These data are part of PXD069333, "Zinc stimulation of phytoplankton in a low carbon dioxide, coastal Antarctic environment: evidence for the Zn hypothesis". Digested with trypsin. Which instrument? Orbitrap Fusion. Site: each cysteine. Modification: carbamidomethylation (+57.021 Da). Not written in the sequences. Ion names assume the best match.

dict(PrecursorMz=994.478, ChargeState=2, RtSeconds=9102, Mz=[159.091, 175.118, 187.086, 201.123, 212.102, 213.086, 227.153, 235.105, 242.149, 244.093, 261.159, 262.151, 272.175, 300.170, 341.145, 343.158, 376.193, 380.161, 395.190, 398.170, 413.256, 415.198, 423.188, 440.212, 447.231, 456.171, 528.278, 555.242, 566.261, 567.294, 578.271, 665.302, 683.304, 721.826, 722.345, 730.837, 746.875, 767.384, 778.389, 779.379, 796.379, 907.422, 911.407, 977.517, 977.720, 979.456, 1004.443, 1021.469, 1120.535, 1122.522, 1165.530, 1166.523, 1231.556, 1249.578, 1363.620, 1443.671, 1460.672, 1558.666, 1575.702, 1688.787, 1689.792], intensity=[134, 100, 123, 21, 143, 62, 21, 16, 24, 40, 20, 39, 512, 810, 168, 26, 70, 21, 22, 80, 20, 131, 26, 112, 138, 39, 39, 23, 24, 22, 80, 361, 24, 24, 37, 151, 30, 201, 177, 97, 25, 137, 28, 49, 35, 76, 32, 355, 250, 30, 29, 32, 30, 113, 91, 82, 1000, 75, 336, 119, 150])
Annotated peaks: 1460.672 [y13], 300.170 [b2], 272.175 [a2], 665.302 [y6], 1021.469 [y9], 1575.702 [y14], 1120.535 [y10], 778.389 [y7], 341.145 [internal-PNE], 730.837 [y13(2+)], 1689.792 [y15 isotope], 212.102 [internal-PN], 447.231 [y4], 907.422 [y8], 159.091 [imm(W)], 415.198 [internal-WLD], 1688.787 [y15], 1249.578 [y11], 440.212 [internal-LDPN], 175.118 [y1], 1363.620 [y12], 578.271 [y5], 1558.666 [y14-17], 376.193 [y3], 213.086 [internal-DP], 244.093 [internal-NE], 528.278 [b4], 456.171 [internal-DPNE], 262.151 [y2], 722.345 [b6-17], 1004.443 [y9-17], 1231.556 [y11-18], 343.158 [internal-NEV], 201.123 [internal-IS], 413.256 [b3]
Best candidate: IWLDPNEVNEISMANSR (99%)
Mods: none
Theoretical neutral mass: 1986.9469 Da
Neutral mass: 1986.941 Da
Residues whose order the peaks leave open: I1-W2